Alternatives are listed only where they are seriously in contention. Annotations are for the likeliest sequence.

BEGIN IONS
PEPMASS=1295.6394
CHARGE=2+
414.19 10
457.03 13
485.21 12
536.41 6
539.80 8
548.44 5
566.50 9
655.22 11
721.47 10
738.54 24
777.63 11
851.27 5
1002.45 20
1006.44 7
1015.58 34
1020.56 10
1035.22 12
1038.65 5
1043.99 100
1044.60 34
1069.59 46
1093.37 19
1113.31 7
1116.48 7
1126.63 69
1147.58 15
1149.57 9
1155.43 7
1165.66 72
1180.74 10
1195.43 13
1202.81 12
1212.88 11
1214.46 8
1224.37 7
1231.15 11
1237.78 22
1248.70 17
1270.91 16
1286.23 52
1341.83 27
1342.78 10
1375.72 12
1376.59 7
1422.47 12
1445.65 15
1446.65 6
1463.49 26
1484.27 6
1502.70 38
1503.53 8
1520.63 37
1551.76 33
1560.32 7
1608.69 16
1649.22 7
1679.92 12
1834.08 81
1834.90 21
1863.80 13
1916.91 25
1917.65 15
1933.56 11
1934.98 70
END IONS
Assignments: nothing assigned
Best hit: unknown
Observed mass: 2589.264 Da

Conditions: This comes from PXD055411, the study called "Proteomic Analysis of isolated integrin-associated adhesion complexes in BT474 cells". The sample comes from Homo sapiens. Sample details: strain: BT474; material: isolated integrin-associated adhesion complexes. Instrument | LTQ FT. MS2 resolution: low (0.5 m/z tolerance).